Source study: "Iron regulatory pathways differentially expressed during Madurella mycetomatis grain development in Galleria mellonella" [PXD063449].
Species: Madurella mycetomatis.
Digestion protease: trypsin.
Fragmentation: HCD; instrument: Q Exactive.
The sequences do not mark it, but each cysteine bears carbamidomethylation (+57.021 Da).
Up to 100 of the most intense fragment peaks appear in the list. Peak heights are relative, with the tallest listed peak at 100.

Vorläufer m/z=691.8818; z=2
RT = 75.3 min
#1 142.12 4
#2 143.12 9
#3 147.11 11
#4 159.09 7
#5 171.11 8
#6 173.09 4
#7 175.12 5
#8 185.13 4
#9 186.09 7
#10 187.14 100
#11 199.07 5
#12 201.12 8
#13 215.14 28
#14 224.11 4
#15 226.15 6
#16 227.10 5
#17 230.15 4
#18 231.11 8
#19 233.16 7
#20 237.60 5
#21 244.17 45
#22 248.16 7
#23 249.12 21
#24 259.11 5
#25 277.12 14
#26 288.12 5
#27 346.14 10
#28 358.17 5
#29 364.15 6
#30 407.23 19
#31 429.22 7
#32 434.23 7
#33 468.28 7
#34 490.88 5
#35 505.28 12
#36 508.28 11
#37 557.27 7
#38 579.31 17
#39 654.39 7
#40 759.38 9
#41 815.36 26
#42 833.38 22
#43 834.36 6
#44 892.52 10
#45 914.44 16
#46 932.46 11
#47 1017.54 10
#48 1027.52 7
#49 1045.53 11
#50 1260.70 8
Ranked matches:
* TLFESLLATYPK | 99%
Modified residues: none | Molecular formula: C66H103N13O19 | Calculated monoisotopic mass: 1381.7493 Da | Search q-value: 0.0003 | Protein: rRNA biogenesis protein RRP5 (MMYC01_204735, A0A175W5M5) | Organism: Madurella mycetomatis | Order not shown by the fragments: T1-L2, F3-E4, S5-L7
Peak identities:
- y1, 147.11
- y2, 244.17
- y3, 407.23
- y4, 508.28
- y5, 579.31
- y8, 892.52
- b2, 215.14
- y2-H2O, 226.15
- a2, 187.14
- internal AT, 173.09
- internal LA, 185.13
- internal SL, 201.12
- internal FE-CO, 249.12
- internal FE-H2O, 259.11
- internal FE, 277.12
- internal FES-H2O, 346.14
- internal FES, 364.15